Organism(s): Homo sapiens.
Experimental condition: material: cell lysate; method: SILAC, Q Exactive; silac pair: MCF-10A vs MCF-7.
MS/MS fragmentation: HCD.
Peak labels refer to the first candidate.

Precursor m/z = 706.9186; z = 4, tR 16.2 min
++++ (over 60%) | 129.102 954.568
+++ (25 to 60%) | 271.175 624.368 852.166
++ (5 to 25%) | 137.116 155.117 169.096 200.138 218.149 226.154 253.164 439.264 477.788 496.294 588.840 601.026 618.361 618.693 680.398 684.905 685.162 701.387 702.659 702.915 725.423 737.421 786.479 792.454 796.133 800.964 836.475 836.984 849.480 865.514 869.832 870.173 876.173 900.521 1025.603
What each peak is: 954.568 y10 | 624.368 b19 3+ | 271.175 b3 | 852.166 y26 3+ | 218.149 y2 | 870.173 b27 3+ M+1 | 786.479 y8 | 702.915 prec-NH3 4+ M+1 | 477.788 y10 2+ | 796.133 y24 3+ | 836.984 b17 2+ M+1 | 1025.603 y11 | 725.423 y15 2+ | 836.475 b17 2+ | 900.521 b18 2+ | 702.659 prec-NH3 4+ | 169.096 int AP | 253.164 b3-H2O | 226.154 int PK | 680.398 b21 3+ | 869.832 b27 3+ | 588.840 b12 2+ | 200.138 b2 | 439.264 b5
Sequences that fit: {"KAAPAPKAQKGQKAPAQKAPAPKASGKKA": "90%"}
Modified residues: none
Molecular formula: C125H218N40O34
Monoisotopic mass: 2823.6559 Da
Matched intensity: 58%
Backbone bonds with an ion: 10 of 28
Source protein: Large ribosomal subunit protein eL14 (RPL14, P50914)
Protein positions: 187-215
Taxon: Homo sapiens